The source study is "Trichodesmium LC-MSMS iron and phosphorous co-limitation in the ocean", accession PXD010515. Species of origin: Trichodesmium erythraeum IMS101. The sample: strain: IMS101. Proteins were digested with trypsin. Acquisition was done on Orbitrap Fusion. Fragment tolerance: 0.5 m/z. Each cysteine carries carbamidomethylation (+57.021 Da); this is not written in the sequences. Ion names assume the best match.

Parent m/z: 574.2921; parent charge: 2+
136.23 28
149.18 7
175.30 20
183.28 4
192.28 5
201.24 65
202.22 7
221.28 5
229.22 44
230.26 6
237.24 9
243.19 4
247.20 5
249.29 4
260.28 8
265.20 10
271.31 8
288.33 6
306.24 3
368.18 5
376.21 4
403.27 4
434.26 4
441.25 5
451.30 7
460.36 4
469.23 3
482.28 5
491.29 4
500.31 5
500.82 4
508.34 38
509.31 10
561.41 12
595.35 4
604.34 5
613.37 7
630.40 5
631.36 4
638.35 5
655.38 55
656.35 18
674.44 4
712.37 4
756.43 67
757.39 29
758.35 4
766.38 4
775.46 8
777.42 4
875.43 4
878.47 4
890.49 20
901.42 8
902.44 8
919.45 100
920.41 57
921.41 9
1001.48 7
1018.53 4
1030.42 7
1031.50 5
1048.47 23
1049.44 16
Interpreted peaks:
mz,ion
175.30,y1 +R
288.33,y2 +I
451.30,y3 +Y
508.34,y4 +G
655.38,y5 +F
756.43,y6 +T
919.45,y7 +Y
460.36,y7^2
1048.47,y8 +E
229.22,b2 +VE
434.26,y3-17
491.29,y4-17
638.35,y5-17
901.42,y7-18
201.24,a2
136.23,imm Y
509.31,y4 M+1
656.35,y5 M+1
757.39,y6 M+1
920.41,y7 M+1
1049.44,y8 M+1
Matches:
* VEYTFGYIR (confident, 99%)
PTMs: none | Elemental formula: C55H78N12O15 | Mass error: -1.1 ppm | Explained intensity: 71% | Organism: Trichodesmium erythraeum | Observed mass: 1146.570 Da | Order taken from the database: none